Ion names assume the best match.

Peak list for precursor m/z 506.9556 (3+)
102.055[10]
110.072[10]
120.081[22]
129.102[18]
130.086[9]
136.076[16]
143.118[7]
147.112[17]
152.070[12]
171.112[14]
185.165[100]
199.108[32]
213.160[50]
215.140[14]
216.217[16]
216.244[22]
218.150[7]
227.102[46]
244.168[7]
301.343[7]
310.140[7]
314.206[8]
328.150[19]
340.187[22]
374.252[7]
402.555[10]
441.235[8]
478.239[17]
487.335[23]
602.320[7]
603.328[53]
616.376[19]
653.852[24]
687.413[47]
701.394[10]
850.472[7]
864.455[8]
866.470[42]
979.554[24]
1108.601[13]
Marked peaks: none
First choice: no reliable match
Measured neutral mass: 1517.845 Da

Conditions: Origin (species): Mus musculus. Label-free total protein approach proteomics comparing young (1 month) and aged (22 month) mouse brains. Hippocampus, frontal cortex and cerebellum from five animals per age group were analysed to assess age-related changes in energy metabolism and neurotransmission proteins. Experimental condition: strain: C57BL/10J; extract: SDS lysate, MED FASP LysC and trypsin digest. Protease used: trypsin. Run on Q Exactive HF, fragmented with HCD.